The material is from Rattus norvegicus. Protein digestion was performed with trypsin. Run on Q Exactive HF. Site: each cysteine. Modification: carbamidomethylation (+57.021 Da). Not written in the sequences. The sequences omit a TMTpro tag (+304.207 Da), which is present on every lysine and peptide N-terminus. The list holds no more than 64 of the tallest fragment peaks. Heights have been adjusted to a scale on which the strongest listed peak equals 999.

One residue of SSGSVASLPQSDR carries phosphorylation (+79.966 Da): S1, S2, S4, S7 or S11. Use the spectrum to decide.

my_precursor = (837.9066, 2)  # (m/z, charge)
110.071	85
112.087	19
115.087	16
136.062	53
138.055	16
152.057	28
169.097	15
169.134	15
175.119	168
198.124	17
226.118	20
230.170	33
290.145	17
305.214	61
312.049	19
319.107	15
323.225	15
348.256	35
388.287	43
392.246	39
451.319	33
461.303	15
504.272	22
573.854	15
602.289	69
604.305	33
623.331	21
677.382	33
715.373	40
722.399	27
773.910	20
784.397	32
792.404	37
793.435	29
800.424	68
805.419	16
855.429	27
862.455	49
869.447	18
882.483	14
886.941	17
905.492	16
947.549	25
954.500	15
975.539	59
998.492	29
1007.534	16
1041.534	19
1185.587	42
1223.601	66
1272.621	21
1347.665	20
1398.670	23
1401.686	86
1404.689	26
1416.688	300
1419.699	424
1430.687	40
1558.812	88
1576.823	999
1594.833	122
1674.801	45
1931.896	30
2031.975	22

S7 bears the modification, and the peptide is SSGSVAS[Phospho]LPQSDR. A modification at S7 accounts for b4 at 623.331, b5 at 722.399 and b6 at 793.435, whereas one at S4 does not. There is a fit between y5 at 602.289 and y6 at 715.373 and S7, and none between y5 at 602.289 and y6 at 715.373 and S11. The ion evidence from b4 at 623.331, b5 at 722.399 and b6 at 793.435 matches a modified S7 and not a modification on S2.

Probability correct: 99%
Fragment matches: 175.119 y1 | 290.145 y2 | 602.289 y5 | 715.373 y6 | 392.246 b1 | 623.331 b4 | 722.399 b5 | 793.435 b6 | 784.397 y7-H3PO4 | 855.429 y8-H3PO4 | 954.500 y9-H3PO4 | 1041.534 y10-H3PO4 | 1185.587 y12-H3PO4 | 862.455 b7-H3PO4 | 975.539 b8-H3PO4 | 1674.801 precursor | 112.087 imm(R-NH3) | 305.214 intact tag